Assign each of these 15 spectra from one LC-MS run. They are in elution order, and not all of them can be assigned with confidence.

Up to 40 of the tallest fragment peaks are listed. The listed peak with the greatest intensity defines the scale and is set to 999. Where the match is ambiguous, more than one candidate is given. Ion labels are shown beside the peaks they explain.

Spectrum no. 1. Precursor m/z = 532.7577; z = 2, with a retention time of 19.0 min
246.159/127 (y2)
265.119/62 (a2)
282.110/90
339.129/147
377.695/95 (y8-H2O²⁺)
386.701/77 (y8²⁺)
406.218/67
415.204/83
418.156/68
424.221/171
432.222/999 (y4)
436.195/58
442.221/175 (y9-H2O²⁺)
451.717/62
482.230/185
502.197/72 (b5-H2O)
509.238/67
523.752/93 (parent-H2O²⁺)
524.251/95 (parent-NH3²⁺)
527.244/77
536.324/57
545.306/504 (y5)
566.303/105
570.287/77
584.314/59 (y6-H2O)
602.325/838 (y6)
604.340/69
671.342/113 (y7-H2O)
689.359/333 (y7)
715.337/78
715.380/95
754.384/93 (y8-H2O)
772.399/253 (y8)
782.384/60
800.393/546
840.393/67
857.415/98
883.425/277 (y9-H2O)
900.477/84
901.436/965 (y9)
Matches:
* YET(-h2o)SGIGEAR (85%)
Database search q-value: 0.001
Taxon: Homo sapiens

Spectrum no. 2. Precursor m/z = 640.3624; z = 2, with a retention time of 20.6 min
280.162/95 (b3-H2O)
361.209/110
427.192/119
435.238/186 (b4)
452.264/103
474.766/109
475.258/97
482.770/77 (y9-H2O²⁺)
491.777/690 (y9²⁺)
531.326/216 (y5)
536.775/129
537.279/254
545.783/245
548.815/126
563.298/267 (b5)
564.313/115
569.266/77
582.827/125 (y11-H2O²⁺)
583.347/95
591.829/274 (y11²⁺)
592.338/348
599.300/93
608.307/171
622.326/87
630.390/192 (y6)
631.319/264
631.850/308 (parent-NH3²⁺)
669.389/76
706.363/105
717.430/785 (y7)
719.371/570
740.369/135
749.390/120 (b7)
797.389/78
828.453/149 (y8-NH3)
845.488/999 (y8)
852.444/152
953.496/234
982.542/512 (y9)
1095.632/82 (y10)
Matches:
* PSIHQSVVAVSR (99%)
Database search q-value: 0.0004
Taxon: Homo sapiens

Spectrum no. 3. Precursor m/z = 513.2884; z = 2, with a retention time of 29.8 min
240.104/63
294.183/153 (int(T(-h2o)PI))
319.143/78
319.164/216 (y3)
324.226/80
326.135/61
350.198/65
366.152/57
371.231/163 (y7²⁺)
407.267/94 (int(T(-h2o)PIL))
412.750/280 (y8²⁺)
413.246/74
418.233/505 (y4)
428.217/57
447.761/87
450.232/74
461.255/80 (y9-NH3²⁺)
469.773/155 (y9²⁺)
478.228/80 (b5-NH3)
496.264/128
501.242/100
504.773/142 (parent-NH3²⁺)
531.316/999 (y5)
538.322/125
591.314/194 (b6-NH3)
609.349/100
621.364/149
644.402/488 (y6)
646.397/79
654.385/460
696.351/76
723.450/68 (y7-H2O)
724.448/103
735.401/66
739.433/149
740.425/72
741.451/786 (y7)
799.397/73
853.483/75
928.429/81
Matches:
* SNT(-h2o)PILVDGK (90%)
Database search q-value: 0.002
Taxon: Homo sapiens

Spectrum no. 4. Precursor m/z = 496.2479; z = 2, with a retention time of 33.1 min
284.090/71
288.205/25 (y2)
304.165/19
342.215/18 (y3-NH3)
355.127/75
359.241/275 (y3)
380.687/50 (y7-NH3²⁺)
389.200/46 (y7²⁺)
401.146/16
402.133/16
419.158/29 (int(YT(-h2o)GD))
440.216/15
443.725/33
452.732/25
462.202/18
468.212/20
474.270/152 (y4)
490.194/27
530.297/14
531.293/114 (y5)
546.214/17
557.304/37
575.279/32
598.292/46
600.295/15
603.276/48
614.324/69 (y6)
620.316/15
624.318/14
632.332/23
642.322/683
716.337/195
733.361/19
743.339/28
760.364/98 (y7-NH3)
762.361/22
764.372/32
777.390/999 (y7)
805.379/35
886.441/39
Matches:
* DVYT(-h2o)GDALR (90%)
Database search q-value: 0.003
Taxon: Homo sapiens

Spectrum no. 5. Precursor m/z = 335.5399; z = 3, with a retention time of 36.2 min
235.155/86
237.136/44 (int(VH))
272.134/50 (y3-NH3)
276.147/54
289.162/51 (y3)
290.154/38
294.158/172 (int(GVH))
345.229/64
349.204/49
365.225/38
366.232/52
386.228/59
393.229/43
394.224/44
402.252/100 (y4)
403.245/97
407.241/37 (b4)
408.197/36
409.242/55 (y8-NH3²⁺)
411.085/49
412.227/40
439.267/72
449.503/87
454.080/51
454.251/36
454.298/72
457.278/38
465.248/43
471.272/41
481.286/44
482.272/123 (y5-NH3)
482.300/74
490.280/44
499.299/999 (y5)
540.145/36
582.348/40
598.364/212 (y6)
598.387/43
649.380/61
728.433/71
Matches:
* IGVHVPLGGR (90%)
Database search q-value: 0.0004
Taxon: Homo sapiens

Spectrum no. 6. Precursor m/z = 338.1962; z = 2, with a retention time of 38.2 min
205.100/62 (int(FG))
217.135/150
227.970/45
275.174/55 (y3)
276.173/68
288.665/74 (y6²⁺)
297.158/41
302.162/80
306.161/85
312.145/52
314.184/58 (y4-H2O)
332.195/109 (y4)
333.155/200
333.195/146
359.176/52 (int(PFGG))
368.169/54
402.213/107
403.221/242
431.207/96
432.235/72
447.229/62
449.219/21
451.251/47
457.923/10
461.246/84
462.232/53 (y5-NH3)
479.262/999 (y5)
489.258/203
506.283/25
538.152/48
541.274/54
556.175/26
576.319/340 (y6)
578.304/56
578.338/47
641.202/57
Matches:
* VPFGGAK (95%)
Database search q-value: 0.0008

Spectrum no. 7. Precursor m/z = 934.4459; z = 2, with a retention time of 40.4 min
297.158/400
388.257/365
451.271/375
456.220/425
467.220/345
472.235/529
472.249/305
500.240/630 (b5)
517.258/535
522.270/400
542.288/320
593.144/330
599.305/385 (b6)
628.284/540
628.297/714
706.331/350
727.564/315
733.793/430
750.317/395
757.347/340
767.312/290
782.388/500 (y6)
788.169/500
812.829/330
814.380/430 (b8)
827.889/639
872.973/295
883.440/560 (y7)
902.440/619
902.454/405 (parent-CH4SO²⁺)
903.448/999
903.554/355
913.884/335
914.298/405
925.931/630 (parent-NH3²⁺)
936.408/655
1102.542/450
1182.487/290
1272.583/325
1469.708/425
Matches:
* VN(deam)GEVVQSGNTNQM(ox)VFK (50%)

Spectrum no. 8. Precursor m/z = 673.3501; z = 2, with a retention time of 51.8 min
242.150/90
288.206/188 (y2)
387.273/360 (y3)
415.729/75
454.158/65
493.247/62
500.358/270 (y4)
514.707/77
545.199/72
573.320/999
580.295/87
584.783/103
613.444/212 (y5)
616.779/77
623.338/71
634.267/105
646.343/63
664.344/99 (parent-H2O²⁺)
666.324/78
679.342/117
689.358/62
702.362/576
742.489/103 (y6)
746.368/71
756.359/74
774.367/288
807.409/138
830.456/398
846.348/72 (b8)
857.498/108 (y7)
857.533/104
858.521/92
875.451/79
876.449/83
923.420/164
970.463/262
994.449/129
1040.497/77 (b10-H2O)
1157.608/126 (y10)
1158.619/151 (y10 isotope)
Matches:
* TSGN(deam)QDEILVIR (80%)
* TSGNQ(deam)DEILVIR (15%)
Taxon: Homo sapiens

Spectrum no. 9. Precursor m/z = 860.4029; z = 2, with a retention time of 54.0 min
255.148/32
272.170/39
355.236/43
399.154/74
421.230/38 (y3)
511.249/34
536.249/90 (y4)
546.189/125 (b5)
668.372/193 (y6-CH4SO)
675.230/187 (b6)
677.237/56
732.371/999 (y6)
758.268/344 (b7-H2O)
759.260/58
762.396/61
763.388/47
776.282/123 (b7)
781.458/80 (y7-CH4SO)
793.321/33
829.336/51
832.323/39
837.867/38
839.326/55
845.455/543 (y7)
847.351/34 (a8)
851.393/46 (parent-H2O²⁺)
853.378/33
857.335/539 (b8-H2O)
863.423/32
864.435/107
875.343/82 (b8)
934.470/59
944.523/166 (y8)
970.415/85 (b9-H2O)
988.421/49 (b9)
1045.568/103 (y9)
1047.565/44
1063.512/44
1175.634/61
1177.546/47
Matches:
* (fo)-GAEEMETVIPVDVM(ox)R (75%)

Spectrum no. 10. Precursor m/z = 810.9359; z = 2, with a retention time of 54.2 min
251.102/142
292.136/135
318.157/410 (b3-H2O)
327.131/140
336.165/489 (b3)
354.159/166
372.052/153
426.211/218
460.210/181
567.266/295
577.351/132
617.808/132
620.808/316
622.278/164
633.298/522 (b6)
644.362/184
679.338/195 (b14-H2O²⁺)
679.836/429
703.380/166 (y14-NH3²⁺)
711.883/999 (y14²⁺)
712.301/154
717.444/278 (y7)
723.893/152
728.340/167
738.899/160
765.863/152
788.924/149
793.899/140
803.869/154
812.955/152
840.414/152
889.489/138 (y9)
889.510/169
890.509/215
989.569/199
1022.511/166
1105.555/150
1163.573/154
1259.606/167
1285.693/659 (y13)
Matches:
* PTHPEAVGDASLTVVK (90%)
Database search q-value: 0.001
Taxon: Homo sapiens

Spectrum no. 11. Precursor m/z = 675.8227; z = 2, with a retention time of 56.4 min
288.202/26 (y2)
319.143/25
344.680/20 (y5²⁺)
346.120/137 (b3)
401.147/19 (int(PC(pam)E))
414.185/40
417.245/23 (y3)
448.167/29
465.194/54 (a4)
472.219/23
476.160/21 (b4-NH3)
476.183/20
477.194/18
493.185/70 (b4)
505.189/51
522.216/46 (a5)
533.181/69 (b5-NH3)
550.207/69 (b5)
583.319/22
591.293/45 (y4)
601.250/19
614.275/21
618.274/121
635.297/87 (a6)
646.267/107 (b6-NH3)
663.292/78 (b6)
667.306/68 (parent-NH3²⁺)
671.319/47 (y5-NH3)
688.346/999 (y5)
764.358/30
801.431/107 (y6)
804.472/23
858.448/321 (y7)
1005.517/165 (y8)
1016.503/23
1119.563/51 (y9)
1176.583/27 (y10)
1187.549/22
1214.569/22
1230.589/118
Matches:
* C(pam)GNFGIPC(pam)ELR (99%)
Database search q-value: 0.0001
Taxon: Homo sapiens

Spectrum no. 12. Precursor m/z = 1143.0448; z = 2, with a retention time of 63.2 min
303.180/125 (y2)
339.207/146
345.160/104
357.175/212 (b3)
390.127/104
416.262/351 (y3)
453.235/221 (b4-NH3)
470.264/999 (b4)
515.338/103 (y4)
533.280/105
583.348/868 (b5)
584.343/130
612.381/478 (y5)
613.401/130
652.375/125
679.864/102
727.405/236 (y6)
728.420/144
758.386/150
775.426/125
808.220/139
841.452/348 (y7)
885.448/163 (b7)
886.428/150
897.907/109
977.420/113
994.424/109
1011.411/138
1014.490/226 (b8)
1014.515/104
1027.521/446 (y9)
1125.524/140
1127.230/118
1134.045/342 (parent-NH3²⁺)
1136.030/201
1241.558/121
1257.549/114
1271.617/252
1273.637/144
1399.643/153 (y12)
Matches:
* NIELIC(pam)QENEGENDPVLQR selected as M+1 (75%)
* NIELIC(pam)Q(deam)ENEGENDPVLQR (10%)
Taxon: Homo sapiens

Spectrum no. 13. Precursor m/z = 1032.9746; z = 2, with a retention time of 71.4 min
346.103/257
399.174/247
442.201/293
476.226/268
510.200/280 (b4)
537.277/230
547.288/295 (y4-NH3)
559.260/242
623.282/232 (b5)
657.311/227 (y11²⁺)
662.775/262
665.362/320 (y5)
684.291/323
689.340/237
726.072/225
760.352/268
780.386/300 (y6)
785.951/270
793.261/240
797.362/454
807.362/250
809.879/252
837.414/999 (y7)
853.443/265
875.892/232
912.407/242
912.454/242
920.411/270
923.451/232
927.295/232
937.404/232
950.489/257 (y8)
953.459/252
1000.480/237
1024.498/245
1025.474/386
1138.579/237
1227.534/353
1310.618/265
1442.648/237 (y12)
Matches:
* MSQYLESM(ox)Q(deam)IGDTIEFR (75%)
* MSQYLESM(ox)QIGDTIEFR selected as M+1 (10%)
Taxon: Homo sapiens

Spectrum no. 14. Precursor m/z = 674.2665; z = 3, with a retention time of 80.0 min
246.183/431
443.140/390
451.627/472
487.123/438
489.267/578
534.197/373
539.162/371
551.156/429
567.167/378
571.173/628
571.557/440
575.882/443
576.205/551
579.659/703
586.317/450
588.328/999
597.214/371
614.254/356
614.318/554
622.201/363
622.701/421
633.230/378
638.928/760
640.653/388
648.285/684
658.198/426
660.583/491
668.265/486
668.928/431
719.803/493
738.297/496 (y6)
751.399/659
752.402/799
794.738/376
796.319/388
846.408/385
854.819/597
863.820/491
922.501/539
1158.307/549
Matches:
* M(ox)LGEDSDEEEEMDTSER selected as M+3 (45%)
* MLGEDSDEEEEM(ox)DTSER selected as M+3 (15%)

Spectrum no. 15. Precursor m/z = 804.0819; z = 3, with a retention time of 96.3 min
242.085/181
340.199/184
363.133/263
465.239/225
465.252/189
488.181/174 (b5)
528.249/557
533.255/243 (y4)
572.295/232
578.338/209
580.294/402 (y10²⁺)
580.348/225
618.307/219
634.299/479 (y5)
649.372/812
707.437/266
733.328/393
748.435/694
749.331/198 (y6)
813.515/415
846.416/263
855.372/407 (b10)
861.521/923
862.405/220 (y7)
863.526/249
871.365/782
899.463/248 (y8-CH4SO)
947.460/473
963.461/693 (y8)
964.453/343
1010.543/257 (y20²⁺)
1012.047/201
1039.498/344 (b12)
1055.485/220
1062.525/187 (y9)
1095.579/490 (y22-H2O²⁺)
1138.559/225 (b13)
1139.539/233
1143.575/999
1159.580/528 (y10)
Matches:
* N(deam)SGMPPGAAAIAVLPVTLDTPM(ox)NR (75%)
* N(deam)SGMPPGAAAIAVLPVTLDTP(ox)MNR (15%)
Taxon: Homo sapiens

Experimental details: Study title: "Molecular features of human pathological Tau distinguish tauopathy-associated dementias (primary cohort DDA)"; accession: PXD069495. The sample originates from Homo sapiens. Enzymatic digestion was performed using trypsin. Mass spectrometer: timsTOF Pro.